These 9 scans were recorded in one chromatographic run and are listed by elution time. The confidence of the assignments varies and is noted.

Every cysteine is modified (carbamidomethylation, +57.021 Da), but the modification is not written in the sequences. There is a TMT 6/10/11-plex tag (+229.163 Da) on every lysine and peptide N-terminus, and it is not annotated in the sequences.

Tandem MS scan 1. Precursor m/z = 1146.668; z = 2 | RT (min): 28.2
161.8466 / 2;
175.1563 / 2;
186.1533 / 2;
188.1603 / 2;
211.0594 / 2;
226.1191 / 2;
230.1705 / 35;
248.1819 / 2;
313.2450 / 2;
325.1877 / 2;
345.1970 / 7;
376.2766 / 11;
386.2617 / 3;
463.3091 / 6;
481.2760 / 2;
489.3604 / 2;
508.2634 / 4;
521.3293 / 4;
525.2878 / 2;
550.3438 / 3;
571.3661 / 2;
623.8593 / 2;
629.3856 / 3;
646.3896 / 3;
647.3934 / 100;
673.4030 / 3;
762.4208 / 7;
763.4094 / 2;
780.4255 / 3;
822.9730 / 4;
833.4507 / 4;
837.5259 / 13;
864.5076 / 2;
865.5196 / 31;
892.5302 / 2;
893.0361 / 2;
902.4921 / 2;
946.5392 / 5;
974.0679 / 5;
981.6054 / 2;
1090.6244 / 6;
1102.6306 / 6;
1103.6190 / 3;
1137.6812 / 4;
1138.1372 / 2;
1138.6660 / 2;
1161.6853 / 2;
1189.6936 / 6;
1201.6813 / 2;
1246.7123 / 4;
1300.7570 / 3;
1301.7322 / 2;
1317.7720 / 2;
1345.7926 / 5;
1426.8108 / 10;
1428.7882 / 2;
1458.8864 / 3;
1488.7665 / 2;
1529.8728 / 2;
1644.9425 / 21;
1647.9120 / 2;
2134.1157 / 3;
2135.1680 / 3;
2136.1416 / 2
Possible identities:
#1 DYKPQVGVIADPSSK picked at isotope +1 (secure)
Chemical formula: C95[13C]12H174N21[15N]3O30
Explained intensity: 82%
From protein: Collagen alpha-1(XII) chain (COL12A1, Q99715)
Position in protein: 2603-2617
Measured neutral mass: 2291.321 Da (M+1 peak)
Identified fragments:
int. PQ	226.1191
cleaved tag	230.1705
int. PQV	325.1877
b1	345.1970
y1	376.2766
y2	463.3091
int. PQVGV	481.2760
b2	508.2634
int. YK	521.3293
y3	550.3438
b7²⁺	623.8593
y4-H2O	629.3856
y4	647.3934
b8²⁺	673.4030
y5	762.4208
b11²⁺	822.9730
y6	833.4507
a3	837.5259
b3	865.5196
y13²⁺	892.5302
y13²⁺ isotope	893.0361
y7	946.5392
y14²⁺	974.0679
b5	1090.6244
y9	1102.6306
b6	1189.6936
y10	1201.6813
b7	1246.7123
b8	1345.7926
y12	1426.8108
b9	1458.8864
b11	1644.9425

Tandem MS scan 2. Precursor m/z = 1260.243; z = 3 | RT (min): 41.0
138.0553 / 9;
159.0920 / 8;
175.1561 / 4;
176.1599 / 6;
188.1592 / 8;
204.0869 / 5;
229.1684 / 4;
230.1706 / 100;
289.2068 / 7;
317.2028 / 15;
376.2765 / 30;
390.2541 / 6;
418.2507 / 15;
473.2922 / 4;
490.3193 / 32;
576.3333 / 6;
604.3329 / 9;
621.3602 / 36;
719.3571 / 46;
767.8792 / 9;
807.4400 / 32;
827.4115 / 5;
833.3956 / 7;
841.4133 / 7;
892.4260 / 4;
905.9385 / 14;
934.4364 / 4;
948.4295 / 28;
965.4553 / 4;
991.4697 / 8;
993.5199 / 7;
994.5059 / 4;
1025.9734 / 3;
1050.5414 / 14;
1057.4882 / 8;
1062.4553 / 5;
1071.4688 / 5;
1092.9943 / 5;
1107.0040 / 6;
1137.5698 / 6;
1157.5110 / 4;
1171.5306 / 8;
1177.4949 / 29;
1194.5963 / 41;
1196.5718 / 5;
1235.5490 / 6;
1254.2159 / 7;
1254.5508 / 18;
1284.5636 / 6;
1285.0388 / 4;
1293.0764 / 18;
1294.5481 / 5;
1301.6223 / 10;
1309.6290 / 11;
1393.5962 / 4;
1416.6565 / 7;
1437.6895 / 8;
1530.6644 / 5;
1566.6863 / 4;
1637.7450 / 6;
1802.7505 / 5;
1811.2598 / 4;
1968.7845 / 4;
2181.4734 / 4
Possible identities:
#1 STWDNDNDKFEGNCAEQDGSGWWMNK (secure)
Chemical formula: C154[13C]12H239N40[15N]3O54S2
Explained intensity: 85%
From protein: Fibrinogen gamma chain (FGG, P02679)
Position in protein: 339-364
Measured neutral mass: 3777.707 Da
Peptide ends: one end was not made by the enzyme
Identified fragments:
imm W	159.0920
cleaved tag	230.1706
a1	289.2068
b1	317.2028
y1	376.2765
a2	390.2541
b2	418.2507
y2-NH3	473.2922
y2	490.3193
a3	576.3333
b3	604.3329
y3	621.3602
b4	719.3571
b9²⁺	767.8792
y4	807.4400
b5	833.3956
b10²⁺	841.4133
b11²⁺	905.9385
b12²⁺	934.4364
b6	948.4295
b13²⁺	991.4697
y5	993.5199
y6	1050.5414
b7	1062.4553
b14²⁺	1071.4688
b15²⁺	1107.0040
y7	1137.5698
b16²⁺	1171.5306
b8	1177.4949
y8	1194.5963
b17²⁺	1235.5490
precursor-H2O³⁺	1254.2159
precursor-NH3³⁺	1254.5508
b18-NH3²⁺	1284.5636
b18²⁺	1293.0764
y18²⁺	1301.6223
y9	1309.6290
b21²⁺	1393.5962
y10	1437.6895
y22²⁺	1530.6644
y12	1637.7450

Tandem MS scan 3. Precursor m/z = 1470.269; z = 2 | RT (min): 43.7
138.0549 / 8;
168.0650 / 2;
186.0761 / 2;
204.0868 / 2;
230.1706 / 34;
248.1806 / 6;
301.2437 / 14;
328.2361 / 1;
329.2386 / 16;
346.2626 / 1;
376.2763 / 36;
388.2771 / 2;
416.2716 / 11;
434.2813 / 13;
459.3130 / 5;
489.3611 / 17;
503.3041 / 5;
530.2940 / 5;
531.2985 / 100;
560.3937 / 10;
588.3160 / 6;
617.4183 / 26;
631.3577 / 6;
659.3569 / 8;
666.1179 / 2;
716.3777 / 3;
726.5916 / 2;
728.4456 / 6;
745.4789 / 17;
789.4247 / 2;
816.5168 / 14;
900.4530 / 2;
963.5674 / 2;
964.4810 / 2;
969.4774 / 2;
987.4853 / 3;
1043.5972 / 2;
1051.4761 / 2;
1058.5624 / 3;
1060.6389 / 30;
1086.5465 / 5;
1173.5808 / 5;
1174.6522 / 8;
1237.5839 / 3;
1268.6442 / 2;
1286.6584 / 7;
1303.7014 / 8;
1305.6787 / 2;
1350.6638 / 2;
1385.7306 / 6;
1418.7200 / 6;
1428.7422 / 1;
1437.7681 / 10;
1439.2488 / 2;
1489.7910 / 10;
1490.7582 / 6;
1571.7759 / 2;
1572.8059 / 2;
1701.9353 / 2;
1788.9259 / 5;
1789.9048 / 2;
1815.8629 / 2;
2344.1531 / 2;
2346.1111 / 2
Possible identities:
#1 VSN[Deamidated]GAGTM[Oxidation]SVSLVADENPFAQGALK picked at isotope +1 (probable)
Chemical formula: C121[13C]8H210N30[15N]2O43S
Explained intensity: 77%
From protein: Gelsolin (GSN, P06396)
Position in protein: 303-327
Measured neutral mass: 2938.523 Da (M+1 peak)
Identified fragments:
cleaved tag	230.1706
a1	301.2437
b1	329.2386
y1	376.2763
a2	388.2771
b2	416.2716
y2	489.3611
a3	503.3041
b3	531.2985
y3	560.3937
b4	588.3160
y4	617.4183
a5	631.3577
b5	659.3569
b6	716.3777
y5-NH3	728.4456
y5	745.4789
y6	816.5168
y7	963.5674
y8-NH3	1043.5972
b9	1051.4761
y8	1060.6389
b11	1237.5839
y10	1303.7014
b12	1350.6638
y11	1418.7200
precursor-CH4SO²⁺	1437.7681
y12	1489.7910
y14	1701.9353

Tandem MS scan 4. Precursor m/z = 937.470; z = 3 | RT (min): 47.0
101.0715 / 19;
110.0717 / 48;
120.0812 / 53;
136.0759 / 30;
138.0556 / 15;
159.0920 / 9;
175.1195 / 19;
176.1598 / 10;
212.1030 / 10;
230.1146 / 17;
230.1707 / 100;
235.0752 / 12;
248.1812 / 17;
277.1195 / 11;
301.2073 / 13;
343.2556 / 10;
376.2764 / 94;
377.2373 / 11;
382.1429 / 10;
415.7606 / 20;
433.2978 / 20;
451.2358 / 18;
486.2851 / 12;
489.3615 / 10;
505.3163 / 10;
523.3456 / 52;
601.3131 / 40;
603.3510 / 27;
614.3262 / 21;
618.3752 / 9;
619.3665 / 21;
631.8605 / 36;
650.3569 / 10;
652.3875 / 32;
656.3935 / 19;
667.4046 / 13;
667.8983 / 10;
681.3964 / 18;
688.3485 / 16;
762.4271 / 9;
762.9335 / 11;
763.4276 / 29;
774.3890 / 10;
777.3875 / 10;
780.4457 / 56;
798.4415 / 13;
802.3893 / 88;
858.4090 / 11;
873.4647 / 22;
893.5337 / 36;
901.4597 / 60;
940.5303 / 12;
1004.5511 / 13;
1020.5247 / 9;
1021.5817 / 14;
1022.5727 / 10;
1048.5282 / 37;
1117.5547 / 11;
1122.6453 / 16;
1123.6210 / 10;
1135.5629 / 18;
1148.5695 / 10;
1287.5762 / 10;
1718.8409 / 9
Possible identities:
#1 AGGAN[Deamidated]SNVFSM[Oxidation]FEQTQIQEFK picked at isotope +2 (probable)
Chemical formula: C118[13C]8H192N28[15N]2O40S
Explained intensity: 61%
From protein: Myosin regulatory light chain 2, ventricular/cardiac muscle isoform (MYL2, P10916)
Position in protein: 10-30
Measured neutral mass: 2809.388 Da (M+2 peak)
Identified fragments:
imm Q	101.0715
imm F	120.0812
int. QT-H2O	212.1030
int. QT	230.1146
cleaved tag	230.1707
int. SM[Oxidation]	235.0752
int. FE	277.1195
b1	301.2073
y1	376.2764
int. FSM[Oxidation]	382.1429
b4	486.2851
y2	523.3456
b5	601.3131
y3	652.3875
b6	688.3485
y4-H2O	762.4271
y4-NH3	763.4276
y4	780.4457
b7	802.3893
a8	873.4647
y5	893.5337
b8	901.4597
y6	1021.5817
b9	1048.5282
b10-H2O	1117.5547
y7	1122.6453
b10	1135.5629

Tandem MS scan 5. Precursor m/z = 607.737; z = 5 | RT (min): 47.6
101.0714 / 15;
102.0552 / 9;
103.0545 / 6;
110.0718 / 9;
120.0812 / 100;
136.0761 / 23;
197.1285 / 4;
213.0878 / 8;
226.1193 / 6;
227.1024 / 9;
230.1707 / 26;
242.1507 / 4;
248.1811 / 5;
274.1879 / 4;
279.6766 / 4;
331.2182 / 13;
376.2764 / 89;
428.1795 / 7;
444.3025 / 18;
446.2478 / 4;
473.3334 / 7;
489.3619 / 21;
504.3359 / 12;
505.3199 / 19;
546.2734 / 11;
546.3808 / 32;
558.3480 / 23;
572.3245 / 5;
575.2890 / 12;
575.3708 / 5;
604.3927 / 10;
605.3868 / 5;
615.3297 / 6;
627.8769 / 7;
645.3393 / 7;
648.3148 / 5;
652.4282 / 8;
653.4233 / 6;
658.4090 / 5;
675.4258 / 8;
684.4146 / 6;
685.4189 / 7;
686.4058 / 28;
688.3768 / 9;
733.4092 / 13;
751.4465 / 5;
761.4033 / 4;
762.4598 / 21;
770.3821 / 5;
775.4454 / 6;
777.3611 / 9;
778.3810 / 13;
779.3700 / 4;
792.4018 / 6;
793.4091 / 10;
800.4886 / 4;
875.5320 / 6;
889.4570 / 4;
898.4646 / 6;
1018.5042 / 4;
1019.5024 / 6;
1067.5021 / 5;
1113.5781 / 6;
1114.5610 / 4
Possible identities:
#1 TLNQPDSQLQLTTGN[Deamidated]GLFLSEGLK picked at isotope +1 (favoured)
Measured neutral mass: 3033.649 Da (M+1 peak)
Identified fragments:
imm Q	101.0714
imm E	102.0552
imm F	120.0812
int. PD	213.0878
int. QP	226.1193
cleaved tag	230.1707
int. QL	242.1507
b1	331.2182
y1	376.2764
int. QPDS	428.1795
b2	444.3025
y2	489.3619
y3	546.3808
b3	558.3480
a4	658.4090
y4	675.4258
b4	686.4058
y12²⁺	733.4092
y5	762.4598
b8	1113.5781

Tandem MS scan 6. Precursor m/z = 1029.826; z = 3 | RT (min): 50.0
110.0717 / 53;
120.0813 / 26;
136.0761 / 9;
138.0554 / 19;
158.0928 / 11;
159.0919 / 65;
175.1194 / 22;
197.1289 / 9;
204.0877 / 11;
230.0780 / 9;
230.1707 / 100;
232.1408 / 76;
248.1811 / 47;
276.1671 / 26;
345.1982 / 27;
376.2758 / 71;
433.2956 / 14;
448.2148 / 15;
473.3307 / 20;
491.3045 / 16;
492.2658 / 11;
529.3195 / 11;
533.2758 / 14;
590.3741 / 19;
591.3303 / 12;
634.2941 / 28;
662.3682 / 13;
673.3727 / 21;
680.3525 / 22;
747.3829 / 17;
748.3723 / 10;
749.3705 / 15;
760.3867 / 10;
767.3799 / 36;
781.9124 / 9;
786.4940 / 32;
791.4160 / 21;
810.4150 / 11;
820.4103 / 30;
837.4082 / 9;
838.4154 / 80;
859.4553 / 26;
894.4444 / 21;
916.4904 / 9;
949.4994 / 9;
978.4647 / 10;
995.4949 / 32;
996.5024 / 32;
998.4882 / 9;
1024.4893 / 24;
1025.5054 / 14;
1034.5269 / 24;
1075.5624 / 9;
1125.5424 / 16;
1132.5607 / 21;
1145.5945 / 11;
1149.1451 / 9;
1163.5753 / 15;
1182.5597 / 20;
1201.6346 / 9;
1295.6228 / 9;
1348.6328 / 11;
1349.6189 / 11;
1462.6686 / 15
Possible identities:
#1 DSTFSAWTGLNDVNSEHTFLWTDGR picked at isotope +2 (secure)
Chemical formula: C134[13C]4H198N35[15N]O45
Explained intensity: 60%
From protein: Macrophage mannose receptor 1 (MRC1, P22897)
Position in protein: 1002-1026
Measured neutral mass: 3086.456 Da (M+2 peak)
Identified fragments:
imm H	110.0717
imm F	120.0813
y1-NH3	158.0928
imm W	159.0919
y1	175.1194
int. ND	230.0780
cleaved tag	230.1707
y2	232.1408
b1	345.1982
y4	448.2148
b3	533.2758
y5	634.2941
b4	680.3525
y6	747.3829
b5-H2O	749.3705
b5	767.3799
a6	810.4150
b6-H2O	820.4103
b6	838.4154
y7	894.4444
y8-NH3	978.4647
y8	995.4949
a7	996.5024
b7	1024.4893
b8	1125.5424
y9	1132.5607
b9	1182.5597
y11	1348.6328
y12	1462.6686

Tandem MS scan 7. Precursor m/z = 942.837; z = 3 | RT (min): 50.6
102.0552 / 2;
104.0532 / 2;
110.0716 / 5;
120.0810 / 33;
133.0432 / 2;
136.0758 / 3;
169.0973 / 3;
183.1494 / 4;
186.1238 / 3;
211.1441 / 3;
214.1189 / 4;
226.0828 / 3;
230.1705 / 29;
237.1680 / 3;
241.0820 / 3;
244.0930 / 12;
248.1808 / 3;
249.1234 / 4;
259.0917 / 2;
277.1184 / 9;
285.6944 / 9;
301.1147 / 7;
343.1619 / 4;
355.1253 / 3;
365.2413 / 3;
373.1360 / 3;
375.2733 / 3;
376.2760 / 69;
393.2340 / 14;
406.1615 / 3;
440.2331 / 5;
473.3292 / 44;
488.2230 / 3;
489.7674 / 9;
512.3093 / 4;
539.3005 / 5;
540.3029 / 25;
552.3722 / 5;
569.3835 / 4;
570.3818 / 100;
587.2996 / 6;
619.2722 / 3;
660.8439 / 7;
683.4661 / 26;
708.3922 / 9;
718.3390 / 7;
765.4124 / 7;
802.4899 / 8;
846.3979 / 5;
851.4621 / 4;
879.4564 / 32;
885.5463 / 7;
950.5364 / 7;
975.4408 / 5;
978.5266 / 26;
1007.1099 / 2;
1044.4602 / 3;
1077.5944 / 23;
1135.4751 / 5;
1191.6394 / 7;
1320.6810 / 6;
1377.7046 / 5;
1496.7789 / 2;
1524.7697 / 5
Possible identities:
#1 YFPAGNVVNEGFFEENVLPPK picked at isotope +1 (probable)
Chemical formula: C128[13C]8H199N27[15N]2O36
Explained intensity: 85%
From protein: Golgi-associated plant pathogenesis-related protein 1 (GLIPR2, Q9H4G4)
Position in protein: 133-153
Measured neutral mass: 2825.489 Da (M+1 peak)
Identified fragments:
imm E	102.0552
imm F	120.0810
imm Y	136.0758
int. PA	169.0973
int. LP-CO	183.1494
int. NV-CO	186.1238
int. LP	211.1441
int. NV	214.1189
int. NE-H2O	226.0828
cleaved tag	230.1705
y2²⁺	237.1680
int. EE-H2O	241.0820
int. NE	244.0930
int. FE-CO	249.1234
int. EE	259.0917
int. FE	277.1184
y3²⁺	285.6944
int. NEG	301.1147
int. VNE	343.1619
int. EEN-H2O	355.1253
a1	365.2413
int. EEN	373.1360
y1	376.2760
b1	393.2340
int. FEE	406.1615
y2	473.3292
a2	512.3093
b2	540.3029
y3-H2O	552.3722
y3	570.3818
y4	683.4661
b4	708.3922
b5	765.4124
a6	851.4621
b6	879.4564
a7	950.5364
b7	978.5266
b8	1077.5944
b9	1191.6394
b10	1320.6810
b11	1377.7046
a12	1496.7789
b12	1524.7697

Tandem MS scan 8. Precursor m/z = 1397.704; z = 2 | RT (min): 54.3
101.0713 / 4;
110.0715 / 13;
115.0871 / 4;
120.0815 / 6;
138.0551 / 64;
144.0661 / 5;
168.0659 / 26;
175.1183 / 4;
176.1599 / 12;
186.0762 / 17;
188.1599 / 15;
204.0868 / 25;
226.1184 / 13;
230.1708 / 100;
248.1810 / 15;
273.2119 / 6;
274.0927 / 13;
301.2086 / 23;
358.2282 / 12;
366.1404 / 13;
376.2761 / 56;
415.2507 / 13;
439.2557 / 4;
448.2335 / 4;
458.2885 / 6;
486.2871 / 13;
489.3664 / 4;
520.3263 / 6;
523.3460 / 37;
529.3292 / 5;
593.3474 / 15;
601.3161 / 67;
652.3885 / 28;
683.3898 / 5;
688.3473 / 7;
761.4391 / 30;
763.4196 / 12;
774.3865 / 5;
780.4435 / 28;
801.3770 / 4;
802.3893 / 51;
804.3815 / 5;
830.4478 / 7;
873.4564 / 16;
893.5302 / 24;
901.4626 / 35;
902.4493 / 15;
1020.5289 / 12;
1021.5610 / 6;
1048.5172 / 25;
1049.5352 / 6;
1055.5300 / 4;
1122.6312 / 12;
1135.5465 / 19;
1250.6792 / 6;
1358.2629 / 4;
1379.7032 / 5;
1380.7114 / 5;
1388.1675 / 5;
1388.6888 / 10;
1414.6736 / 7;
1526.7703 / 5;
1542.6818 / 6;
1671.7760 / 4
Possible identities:
#1 AGGAN[Deamidated]SNVFSMFEQTQIQEFK picked at isotope +2 (probable)
Chemical formula: C118[13C]8H192N28[15N]2O39S
Explained intensity: 58%
From protein: Myosin regulatory light chain 2, ventricular/cardiac muscle isoform (MYL2, P10916)
Position in protein: 10-30
Measured neutral mass: 2793.393 Da (M+2 peak)
Identified fragments:
imm Q	101.0713
imm F	120.0815
cleaved tag	230.1708
a1	273.2119
b1	301.2086
b2	358.2282
y1	376.2761
b3	415.2507
b4	486.2871
y2	523.3460
b5	601.3161
y3	652.3885
b6	688.3473
y4-NH3	763.4196
y4	780.4435
b7	802.3893
y5	893.5302
b8	901.4626
a9	1020.5289
b9	1048.5172
y7	1122.6312
b10	1135.5465
y8	1250.6792
precursor-NH3²⁺	1388.1675

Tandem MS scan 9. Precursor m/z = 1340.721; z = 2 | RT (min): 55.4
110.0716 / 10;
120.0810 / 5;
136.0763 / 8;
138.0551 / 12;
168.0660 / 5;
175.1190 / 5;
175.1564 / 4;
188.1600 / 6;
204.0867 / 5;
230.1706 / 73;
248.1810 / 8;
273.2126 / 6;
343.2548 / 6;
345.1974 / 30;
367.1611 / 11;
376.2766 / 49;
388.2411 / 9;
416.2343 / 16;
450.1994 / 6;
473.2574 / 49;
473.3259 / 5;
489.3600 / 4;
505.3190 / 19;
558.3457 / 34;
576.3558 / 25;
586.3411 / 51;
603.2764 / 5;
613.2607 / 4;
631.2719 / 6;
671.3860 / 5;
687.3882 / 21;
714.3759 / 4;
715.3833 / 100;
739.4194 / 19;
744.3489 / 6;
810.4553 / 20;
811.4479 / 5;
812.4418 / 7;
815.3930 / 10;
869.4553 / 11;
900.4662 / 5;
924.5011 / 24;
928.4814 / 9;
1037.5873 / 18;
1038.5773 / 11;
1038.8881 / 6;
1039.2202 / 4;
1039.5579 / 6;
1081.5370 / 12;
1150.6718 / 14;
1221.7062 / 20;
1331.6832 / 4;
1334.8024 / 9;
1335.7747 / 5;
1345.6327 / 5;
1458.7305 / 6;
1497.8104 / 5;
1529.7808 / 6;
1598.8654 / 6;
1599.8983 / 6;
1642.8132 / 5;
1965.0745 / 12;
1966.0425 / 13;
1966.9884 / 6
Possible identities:
#1 DAGIEPGPDTYLALLNAYAEK picked at isotope +1 (secure)
Chemical formula: C116[13C]8H193N25[15N]2O38
Explained intensity: 75%
From protein: Leucine-rich PPR motif-containing protein, mitochondrial (LRPPRC, P42704)
Position in protein: 260-280
Measured neutral mass: 2679.427 Da (M+1 peak)
Identified fragments:
imm Y	136.0763
cleaved tag	230.1706
b1	345.1974
int. PGPD	367.1611
y1	376.2766
a2	388.2411
b2	416.2343
b3	473.2574
y2	505.3190
y3-H2O	558.3457
y3	576.3558
b4	586.3411
int. PGPDTY	631.2719
a5	687.3882
b5	715.3833
y4	739.4194
y5	810.4553
b6	812.4418
b7	869.4553
y6	924.5011
y7	1037.5873
b9	1081.5370
y8	1150.6718
y9	1221.7062
y10	1334.8024
b12	1458.7305
b13	1529.7808
y16	1965.0745

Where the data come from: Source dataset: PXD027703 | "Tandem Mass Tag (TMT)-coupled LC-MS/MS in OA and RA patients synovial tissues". This one is from Homo sapiens. Conditions of this sample: run type: fraction series; material: synovial tissue; mixed groups: rheumatoid arthritis pools and osteoarthritis pools; extract: high pH reversed-phase peptide fraction. Digestion was done with trypsin. Measured on Q Exactive (HCD).